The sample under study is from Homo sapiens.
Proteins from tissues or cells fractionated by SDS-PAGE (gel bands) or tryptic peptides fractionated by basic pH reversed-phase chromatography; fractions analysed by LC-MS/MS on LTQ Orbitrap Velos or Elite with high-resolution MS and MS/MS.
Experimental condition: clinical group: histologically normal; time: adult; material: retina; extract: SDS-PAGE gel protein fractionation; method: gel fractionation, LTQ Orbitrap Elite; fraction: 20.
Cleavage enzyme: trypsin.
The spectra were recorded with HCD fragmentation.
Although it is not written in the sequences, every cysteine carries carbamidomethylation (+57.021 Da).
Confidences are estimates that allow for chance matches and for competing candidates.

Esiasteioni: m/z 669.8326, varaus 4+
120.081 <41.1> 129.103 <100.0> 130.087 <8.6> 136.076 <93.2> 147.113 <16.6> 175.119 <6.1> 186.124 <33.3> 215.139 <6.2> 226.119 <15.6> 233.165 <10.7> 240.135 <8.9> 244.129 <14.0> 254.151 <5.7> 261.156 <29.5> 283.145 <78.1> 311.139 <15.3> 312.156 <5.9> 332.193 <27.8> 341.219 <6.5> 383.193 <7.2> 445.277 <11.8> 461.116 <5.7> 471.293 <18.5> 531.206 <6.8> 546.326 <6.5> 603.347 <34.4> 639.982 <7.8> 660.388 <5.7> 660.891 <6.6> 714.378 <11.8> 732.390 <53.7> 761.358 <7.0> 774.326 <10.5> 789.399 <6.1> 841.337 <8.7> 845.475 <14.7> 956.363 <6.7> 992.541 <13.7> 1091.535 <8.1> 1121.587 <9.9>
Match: YFGKN[+0.9840]DDDKLTEKEFIEGTLANK (confidence 99%)
PTMs: deamidation on N5
Explained intensity: 82%
Backbone bonds with an ion: 13 of 22
From protein: Recoverin (RCVRN, P35243)
Protein positions: 158-180
Protein's organism: Homo sapiens
Stretches of unproven order: Y1-F2, G3-D7, K9-K13
Fragment assignments: y1-H2O = 129.103; Imm-Y = 136.076; a2 = 283.145; y7 = 732.390; Imm-F = 120.081; y6 = 603.347; int(GK) = 186.124; y2 = 261.156; y3 = 332.193; y1 = 147.113; b2 = 311.139; y8 = 845.475; y2-NH3 = 244.129; y9 = 992.541; y4 = 445.277; y7-H2O = 714.378; y10 = 1121.587; b7 = 841.337; y1-NH3 = 130.087; b8 = 956.363; y5 = 546.326; int(LT) = 215.139; y21+++ = 789.399; int(N[+0.9840]DDD) = 461.116